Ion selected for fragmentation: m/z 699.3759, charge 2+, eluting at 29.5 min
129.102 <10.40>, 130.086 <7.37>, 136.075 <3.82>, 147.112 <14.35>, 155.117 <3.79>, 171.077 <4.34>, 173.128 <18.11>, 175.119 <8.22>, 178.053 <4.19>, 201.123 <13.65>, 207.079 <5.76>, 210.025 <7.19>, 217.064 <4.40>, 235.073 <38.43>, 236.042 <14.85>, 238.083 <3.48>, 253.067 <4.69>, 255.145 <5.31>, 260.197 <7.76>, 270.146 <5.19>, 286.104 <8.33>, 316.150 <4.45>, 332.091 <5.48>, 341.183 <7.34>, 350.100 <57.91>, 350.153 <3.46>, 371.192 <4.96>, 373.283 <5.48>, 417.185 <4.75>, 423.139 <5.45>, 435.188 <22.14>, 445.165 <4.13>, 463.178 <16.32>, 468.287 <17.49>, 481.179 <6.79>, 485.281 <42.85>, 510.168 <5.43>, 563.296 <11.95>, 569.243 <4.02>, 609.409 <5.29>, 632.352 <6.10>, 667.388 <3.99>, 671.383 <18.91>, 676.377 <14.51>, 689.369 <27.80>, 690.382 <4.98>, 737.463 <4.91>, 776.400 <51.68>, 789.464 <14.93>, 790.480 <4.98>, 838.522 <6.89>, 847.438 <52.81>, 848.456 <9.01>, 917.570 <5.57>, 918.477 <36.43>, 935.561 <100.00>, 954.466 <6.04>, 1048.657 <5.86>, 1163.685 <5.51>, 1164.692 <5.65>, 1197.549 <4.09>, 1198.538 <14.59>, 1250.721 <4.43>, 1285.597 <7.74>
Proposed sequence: M[Oxidation]SDIPTQHVLLK
Match confidence: confident, 99%
Elemental formula: C61H104N16O19S
Calculated monoisotopic mass: 1396.7384 Da
Precursor error: -0.9 ppm
Bonds covered: 10 of 11
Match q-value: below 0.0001
Source protein: Piwi domain-containing protein (csr-1, H2KZD5)
Position in protein: 696-707
Taxon: Caenorhabditis elegans
Stretches of unproven order: H8-V9
Annotation: 935.56 y8, 350.10 b3, 235.07 b2, 435.19 a4, 468.29 y8++, 463.18 b4, 676.38 int PTQHVL, 147.11 y1, 563.30 int PTQHV, 129.10 y1-H2O, 286.10 b3-CH4SO, 260.20 y2, 130.09 y1-NH3, 838.52 y7, 1048.66 y9, 207.08 a2, 1164.69 y10 M+1, 917.57 y8-H2O, 1163.69 y10, 373.28 y3, 332.09 b3-H2O, 609.41 y5, 690.38 precursor-H2O++, 737.46 y6, 316.15 int SDI, 1250.72 y11, 217.06 b2-H2O, 171.08 b2-CH4SO

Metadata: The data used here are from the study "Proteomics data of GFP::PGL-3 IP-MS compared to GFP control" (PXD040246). The biological source of the sample is Caenorhabditis elegans. Sample conditions: material: embryos; treatment: heat stress (26 °C); extract: GFP-Trap immunoprecipitation. Protein digestion was performed with trypsin. Peptides were fragmented with HCD and the spectra were recorded on Orbitrap Exploris 480.